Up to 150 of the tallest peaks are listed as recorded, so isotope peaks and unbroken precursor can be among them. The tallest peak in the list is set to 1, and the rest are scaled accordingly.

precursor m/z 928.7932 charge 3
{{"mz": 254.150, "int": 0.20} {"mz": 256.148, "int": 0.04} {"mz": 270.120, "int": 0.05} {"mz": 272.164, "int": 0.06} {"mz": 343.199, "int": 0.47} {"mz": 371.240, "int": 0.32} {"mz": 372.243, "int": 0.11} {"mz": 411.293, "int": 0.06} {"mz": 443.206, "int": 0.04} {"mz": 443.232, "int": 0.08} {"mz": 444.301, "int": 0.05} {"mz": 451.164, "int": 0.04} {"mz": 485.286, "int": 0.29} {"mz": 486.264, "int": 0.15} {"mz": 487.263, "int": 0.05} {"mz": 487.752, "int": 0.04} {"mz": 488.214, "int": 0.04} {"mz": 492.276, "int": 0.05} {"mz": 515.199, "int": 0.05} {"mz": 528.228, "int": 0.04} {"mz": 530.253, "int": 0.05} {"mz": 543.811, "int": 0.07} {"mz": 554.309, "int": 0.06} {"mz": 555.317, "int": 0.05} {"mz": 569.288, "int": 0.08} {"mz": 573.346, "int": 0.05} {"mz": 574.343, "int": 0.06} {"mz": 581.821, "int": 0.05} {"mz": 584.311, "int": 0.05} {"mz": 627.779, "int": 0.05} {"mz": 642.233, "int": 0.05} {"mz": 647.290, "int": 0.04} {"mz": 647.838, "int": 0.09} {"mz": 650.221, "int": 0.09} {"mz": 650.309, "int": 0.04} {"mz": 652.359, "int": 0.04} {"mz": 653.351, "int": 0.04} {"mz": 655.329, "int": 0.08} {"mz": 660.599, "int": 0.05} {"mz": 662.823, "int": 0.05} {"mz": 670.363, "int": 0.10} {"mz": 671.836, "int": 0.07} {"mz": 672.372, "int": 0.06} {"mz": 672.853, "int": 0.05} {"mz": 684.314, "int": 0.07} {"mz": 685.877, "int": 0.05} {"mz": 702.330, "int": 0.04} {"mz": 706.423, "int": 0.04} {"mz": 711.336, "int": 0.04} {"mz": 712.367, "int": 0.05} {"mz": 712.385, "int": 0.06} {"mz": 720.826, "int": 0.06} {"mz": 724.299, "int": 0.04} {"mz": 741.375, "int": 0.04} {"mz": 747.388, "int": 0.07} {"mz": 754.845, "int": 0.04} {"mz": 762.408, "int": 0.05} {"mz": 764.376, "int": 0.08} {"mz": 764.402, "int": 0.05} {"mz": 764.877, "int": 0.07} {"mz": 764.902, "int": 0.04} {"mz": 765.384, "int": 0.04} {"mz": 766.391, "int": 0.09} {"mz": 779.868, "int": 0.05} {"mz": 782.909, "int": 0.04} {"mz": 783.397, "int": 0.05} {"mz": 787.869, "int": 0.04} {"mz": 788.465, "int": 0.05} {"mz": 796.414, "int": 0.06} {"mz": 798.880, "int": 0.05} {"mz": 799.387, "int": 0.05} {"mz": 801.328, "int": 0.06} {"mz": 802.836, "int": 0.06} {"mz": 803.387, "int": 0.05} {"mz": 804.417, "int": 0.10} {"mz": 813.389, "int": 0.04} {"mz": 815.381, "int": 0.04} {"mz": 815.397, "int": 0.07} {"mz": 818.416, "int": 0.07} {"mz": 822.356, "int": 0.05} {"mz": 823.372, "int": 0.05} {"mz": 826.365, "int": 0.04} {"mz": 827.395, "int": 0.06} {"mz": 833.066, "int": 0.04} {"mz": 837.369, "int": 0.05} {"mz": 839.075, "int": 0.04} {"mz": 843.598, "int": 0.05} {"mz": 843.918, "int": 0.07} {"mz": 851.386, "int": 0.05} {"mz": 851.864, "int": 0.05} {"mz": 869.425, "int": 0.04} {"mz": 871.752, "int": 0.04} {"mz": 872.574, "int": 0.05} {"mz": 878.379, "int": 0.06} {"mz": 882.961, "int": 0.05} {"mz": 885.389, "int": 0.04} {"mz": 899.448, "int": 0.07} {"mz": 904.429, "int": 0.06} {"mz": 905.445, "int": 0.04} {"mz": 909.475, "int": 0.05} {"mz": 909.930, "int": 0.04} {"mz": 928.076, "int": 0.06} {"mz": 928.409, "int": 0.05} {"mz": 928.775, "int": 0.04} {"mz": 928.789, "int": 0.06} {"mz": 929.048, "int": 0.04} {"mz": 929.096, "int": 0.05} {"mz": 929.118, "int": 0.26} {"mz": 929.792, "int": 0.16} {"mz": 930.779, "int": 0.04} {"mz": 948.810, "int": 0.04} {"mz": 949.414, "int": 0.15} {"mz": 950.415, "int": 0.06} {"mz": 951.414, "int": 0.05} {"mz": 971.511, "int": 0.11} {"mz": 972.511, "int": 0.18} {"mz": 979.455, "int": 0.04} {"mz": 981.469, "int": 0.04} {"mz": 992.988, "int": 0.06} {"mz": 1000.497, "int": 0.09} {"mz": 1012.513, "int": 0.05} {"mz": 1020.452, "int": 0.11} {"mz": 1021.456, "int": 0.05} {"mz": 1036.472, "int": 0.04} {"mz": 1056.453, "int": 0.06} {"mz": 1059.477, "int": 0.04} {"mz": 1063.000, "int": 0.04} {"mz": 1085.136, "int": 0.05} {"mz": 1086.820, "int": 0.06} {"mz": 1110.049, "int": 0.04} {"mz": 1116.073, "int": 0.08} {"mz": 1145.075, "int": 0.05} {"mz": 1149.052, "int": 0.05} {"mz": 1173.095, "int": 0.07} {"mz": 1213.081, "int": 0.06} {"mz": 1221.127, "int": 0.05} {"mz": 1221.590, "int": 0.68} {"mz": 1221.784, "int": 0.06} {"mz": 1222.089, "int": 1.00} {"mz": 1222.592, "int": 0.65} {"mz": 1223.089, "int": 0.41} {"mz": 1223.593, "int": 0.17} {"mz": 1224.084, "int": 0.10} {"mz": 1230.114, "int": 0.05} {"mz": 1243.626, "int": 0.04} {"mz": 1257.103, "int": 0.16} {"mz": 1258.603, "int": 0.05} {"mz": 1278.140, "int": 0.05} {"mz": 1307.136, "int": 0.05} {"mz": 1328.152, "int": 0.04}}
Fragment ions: 371.240 is y3 +PVR | 485.286 is y4 +N | 670.363 is y6 +GQ | 878.379 is y8 +GC[+47.9847] | 949.414 is y9 +A | 1020.452 is y10 +A | 843.918 is y16++ | 1221.590 is y23++ | 1257.103 is y24++ +A | 272.164 is b3 +ATV | 343.199 is b4 +A | 569.288 is b6 +PE | 684.314 is b7 +D | 783.397 is b8 +V | 882.961 is b17++ | 992.988 is y19-NH3++ | 1213.081 is y23-NH3++ | 254.150 is b3-H2O | 981.469 is b10-H2O | 909.475 is b18-H2O++ | 928.789 is prec+++ | 528.228 is internal PEDVS | 372.243 is y3 iso1 | 950.415 is y9 iso1 | 951.414 is y9 iso2 | 1021.456 is y10 iso1 | 1222.089 is y23++ iso1 | 1222.592 is y23++ iso2 | 1223.089 is y23++ iso3
Match: ATVAPEDVSEVIFGHVLAAGC[+47.9847]GQNPVR (confidence 0.40)
Measured neutral mass: 2783.358 Da

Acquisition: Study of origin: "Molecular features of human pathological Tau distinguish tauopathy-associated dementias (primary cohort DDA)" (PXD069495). Species of origin: Homo sapiens. The sample: material: cerebral cortex; clinical group: chronic traumatic encephalopathy; extract: sarkosyl-insoluble fraction. Enzyme: trypsin. Measured on timsTOF Pro.